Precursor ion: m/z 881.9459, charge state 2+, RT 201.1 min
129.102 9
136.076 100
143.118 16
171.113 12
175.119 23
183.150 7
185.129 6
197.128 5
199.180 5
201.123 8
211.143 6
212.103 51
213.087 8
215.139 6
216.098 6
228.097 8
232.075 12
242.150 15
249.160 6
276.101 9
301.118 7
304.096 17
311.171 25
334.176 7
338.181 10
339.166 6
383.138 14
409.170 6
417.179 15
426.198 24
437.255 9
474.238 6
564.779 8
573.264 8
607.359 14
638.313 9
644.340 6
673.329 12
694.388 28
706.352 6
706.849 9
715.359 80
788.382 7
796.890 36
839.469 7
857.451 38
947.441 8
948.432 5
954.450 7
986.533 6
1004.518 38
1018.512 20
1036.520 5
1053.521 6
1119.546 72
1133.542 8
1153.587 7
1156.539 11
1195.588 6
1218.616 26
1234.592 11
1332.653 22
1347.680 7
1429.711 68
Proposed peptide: GIYPNVDFYSGLVYR, 99%
Modified residues: none; Molecular formula: C84H119N19O23; Error: +2.6 ppm; Matched intensity: 71%; Bond coverage: 12 of 14; Measured neutral mass: 1761.877 Da
Annotation:
175.119  y1
338.181  y2
437.255  y3
607.359  y5
694.388  y6
857.451  y7
1004.518  y8
1119.546  y9
1218.616  y10
1332.653  y11
1429.711  y12
715.359  y12²⁺
796.890  y13²⁺
171.113  b2
334.176  b3
644.340  b6
1156.539  b10
706.352  y12-H2O²⁺
706.849  y12-NH3²⁺
788.382  y13-NH3²⁺
143.118  a2
212.103  PN internal
311.171  PNV internal
426.198  PNVD internal
474.238  YPNV internal
573.264  PNVDF internal
136.076  immonium Y

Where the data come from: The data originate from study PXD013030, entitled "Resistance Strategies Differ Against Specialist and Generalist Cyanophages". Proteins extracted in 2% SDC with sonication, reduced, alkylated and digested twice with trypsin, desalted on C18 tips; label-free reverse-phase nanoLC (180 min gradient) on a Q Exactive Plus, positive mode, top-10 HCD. Conditions of this sample: organism: Synechococcus; treatment: uninfected. Digestion protease: trypsin. The method of fragmentation was HCD.